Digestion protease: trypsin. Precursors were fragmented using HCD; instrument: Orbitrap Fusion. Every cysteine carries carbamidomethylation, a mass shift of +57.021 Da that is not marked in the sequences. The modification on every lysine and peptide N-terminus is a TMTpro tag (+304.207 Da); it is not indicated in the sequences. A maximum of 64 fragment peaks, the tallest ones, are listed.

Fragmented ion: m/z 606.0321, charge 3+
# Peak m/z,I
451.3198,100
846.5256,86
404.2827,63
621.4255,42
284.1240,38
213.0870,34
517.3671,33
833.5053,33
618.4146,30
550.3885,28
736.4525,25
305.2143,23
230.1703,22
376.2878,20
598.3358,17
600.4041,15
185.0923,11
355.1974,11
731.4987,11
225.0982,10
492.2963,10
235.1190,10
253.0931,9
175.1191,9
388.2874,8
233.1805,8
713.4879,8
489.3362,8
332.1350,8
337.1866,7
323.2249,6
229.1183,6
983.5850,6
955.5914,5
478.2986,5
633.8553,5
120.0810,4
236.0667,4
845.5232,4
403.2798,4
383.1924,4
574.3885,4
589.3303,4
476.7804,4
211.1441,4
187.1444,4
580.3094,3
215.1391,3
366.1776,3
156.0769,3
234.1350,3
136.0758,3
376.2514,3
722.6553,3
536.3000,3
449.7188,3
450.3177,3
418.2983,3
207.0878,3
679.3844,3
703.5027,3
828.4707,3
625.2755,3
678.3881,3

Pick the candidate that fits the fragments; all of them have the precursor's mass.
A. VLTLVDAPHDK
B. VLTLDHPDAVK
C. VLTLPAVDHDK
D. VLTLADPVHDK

The peptide is VLTLDHPDAVK (B).

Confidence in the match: 0.99
Assignments: 451.3198 y1 | 550.3885 y2 | 621.4255 y3 | 736.4525 y4 | 833.5053 y5 | 404.2827 b1 | 517.3671 b2 | 618.4146 b3 | 731.4987 b4 | 846.5256 b5 | 983.5850 b6 | 492.2963 b6++ | 598.3358 b8++ | 633.8553 b9++ | 476.7804 y6-H2O++ | 600.4041 b3-H2O | 713.4879 b4-H2O | 589.3303 b8-H2O++ | 376.2878 a1 | 703.5027 a4 | 955.5914 a6 | 185.0923 PD-CO internal | 187.1444 LT-CO internal | 213.0870 PD internal | 215.1391 LT internal | 225.0982 DH-CO internal | 229.1183 LD internal | 235.1190 HP internal | 253.0931 DH internal | 284.1240 PDA internal | 366.1776 LDH internal | 383.1924 PDAV internal | 305.2143 intact tag